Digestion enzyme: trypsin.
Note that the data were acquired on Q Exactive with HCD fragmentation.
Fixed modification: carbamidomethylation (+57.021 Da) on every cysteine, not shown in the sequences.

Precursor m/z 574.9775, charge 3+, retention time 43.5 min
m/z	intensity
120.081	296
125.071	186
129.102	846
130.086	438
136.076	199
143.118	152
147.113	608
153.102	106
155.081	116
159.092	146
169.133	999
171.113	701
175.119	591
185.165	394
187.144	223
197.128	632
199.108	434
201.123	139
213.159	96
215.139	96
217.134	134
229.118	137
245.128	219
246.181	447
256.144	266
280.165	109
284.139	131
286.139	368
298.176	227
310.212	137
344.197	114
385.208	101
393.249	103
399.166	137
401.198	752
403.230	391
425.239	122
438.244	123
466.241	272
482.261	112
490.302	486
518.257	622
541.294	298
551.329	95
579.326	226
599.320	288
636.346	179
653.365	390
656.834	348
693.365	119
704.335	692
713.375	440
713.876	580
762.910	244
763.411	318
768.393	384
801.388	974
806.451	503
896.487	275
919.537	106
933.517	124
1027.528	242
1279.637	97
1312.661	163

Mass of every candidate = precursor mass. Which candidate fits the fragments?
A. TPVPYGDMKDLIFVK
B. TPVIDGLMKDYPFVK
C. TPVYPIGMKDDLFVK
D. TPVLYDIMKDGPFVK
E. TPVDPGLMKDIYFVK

Result: B, TPVIDGLMKDYPFVK. b and y ions with a match: 9 for A, 16 for B, 8 for C, 11 for D and 8 for E.

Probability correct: 99%
What each peak is:
- immonium F, 120.08
- y1-H2O, 129.10
- y1-NH3, 130.09
- immonium Y, 136.08
- y1, 147.11
- a2, 171.11
- y3(2+), 197.13
- b2, 199.11
- y2, 246.18
- b3-H2O, 280.17
- internal IDG, 286.14
- b3, 298.18
- internal PVI, 310.21
- internal PFV, 344.20
- internal VIDG, 385.21
- y3, 393.25
- internal PVID, 425.24
- internal PVIDG, 482.26
- y4, 490.30
- y14(3+), 541.29
- y10(2+), 599.32
- y5, 653.37
- y11(2+), 656.83
- y12(2+), 713.38
- y12(2+)+i, 713.88
- y13(2+), 762.91
- y13(2+)+i, 763.41
- y6, 768.39
- y7, 896.49
- y8, 1027.53
- y11, 1312.66
Looks chimeric with: LNTHIGIGIPWDLDR/3 at m/z 573.98, with y1 175.12, y3 403.23, b4 466.24, y4 518.26, b5 579.33, b6 636.35, y5 704.34, y6 801.39, b8 806.45, b9 919.54